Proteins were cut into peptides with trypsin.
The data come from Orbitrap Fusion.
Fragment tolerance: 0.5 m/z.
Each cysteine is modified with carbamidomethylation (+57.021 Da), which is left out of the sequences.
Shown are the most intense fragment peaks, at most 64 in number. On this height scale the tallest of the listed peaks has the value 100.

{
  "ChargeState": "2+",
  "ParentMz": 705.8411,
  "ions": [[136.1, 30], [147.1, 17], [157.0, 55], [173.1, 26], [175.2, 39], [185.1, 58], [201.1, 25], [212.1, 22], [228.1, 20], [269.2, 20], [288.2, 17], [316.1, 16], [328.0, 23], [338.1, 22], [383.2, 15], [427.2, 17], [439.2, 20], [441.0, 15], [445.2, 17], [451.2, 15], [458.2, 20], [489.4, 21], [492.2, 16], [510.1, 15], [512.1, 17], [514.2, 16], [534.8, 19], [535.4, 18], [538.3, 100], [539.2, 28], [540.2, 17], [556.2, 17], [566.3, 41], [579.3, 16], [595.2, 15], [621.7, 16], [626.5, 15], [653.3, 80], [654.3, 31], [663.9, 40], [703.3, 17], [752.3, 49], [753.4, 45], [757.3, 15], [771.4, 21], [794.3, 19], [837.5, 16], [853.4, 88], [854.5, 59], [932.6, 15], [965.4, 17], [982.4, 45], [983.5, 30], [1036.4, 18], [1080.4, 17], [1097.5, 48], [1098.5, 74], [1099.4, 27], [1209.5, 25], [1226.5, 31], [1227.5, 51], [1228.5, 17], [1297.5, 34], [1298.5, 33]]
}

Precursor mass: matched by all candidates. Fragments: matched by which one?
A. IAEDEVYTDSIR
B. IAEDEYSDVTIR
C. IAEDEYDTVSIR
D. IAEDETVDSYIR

D, namely IAEDETVDSYIR.

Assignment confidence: near certain, 99%
Labelled peaks: 175.2 -> y1; 288.2 -> y2; 451.2 -> y3; 538.3 -> y4; 653.3 -> y5; 752.3 -> y6; 853.4 -> y7; 427.2 -> y7++; 982.4 -> y8; 492.2 -> y8++; 1097.5 -> y9; 1226.5 -> y10; 1297.5 -> y11; 185.1 -> b2; 965.4 -> y8-NH3; 1209.5 -> y10-NH3; 157.0 -> a2 or y1-H2O; 136.1 -> Y immonium; 539.2 -> y4 M+1; 654.3 -> y5 M+1; 854.5 -> y7 M+1; 983.5 -> y8 M+1; 1298.5 -> y11 M+1